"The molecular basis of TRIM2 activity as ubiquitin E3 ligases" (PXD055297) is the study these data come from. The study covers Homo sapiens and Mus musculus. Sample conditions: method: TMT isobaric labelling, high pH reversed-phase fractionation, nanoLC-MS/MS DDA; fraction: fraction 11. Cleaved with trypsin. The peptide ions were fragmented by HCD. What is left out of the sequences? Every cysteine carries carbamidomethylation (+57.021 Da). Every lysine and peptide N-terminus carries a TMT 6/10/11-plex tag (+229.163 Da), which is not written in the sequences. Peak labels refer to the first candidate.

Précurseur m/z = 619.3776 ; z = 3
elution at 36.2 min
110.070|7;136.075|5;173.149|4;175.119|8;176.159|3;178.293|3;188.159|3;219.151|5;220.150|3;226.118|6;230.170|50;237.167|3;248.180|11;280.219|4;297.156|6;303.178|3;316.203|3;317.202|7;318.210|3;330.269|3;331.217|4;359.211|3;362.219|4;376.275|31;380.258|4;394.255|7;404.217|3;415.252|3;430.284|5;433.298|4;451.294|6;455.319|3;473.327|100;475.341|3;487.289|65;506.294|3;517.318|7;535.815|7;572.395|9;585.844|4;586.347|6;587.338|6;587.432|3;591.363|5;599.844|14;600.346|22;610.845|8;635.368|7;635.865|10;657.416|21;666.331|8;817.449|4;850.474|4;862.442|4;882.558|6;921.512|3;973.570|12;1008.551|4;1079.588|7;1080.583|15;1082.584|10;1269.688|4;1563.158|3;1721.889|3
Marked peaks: 473.327 (y2), 487.289 (b5++), 230.170 (cleaved tag), 376.275 (y1), 600.346 (b7++ M+1), 599.844 (b7++), 973.570 (b5), 635.865 (b8++ M+1), 635.368 (b8++), 394.255 (b3++), 535.815 (b6++), 297.156 (internal-PQA), 226.118 (internal-PQ), 882.558 (y6), 237.167 (y2++), 587.432 (b1), 455.319 (y2-H2O)
Proposed sequence: KAEADPQAIPK picked at isotope +1, strong, 90%
Mods: only the fixed ones; Theoretical neutral mass: 1854.1183 Da; Matched intensity: 58%; Precursor neutral mass: 1855.111 Da (M+1 peak)